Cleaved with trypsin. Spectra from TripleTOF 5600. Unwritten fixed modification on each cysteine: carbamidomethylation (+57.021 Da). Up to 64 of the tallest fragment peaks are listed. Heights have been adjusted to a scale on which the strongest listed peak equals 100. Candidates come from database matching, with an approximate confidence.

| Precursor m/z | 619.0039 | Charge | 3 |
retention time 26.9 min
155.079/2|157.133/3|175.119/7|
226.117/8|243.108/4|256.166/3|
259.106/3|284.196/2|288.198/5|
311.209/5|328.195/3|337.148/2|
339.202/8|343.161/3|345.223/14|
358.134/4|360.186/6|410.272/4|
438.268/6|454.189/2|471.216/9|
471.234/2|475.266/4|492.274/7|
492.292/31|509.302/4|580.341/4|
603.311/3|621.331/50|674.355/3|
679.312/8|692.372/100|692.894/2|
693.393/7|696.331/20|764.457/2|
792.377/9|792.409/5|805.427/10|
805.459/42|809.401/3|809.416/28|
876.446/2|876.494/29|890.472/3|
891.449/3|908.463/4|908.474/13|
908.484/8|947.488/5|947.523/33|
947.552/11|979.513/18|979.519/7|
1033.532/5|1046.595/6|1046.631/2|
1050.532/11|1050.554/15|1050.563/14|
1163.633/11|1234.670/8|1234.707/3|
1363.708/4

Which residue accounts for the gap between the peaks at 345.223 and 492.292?
A gap of 147.069 fits phenylalanine (F), residue mass 147.068.

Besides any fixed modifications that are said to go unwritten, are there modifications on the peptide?
None.

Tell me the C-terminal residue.
It is arginine (R).

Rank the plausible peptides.
IDNQPGALVAALAEFGIR
Posterior probability: 99%
Alternative assignments: none

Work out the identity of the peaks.
int(PG) 155.079 | y1 175.119 | int(QP) 226.117 | int(NQ) 243.108 | int(AAL) 256.166 | int(ALV) 284.196 | y2 288.198 | y3-NH3 328.195 | int(PGAL) 339.202 | b3 343.161 | y3 345.223 | int(DNQ) 358.134 | int(PGALV) 438.268 | b4-NH3 454.189 | b4 471.216 | y4-NH3 475.266 | y4 492.292 | int(PGALVA) 509.302 | y11++ 580.341 | y5-H2O 603.311 | y5 621.331 | y6-H2O 674.355 | b7-NH3 679.312 | y6 692.372 | y14++ 692.894 | b7 696.331 | b8-NH3 792.377 | y16-NH3++ 805.427 | y7 805.459 | b8 809.416 | y8 876.494 | b9-H2O 890.472 | b9-NH3 891.449 | b9 908.484 | y9 947.523 | b10 979.519 | b11-NH3 1033.532 | y10 1046.595 | b11 1050.554 | b12 1163.633 | b13 1234.670 | b14 1363.708

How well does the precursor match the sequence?
The deviation from the calculated m/z of 619.0073 is -5.4 ppm.

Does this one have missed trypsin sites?
There are none.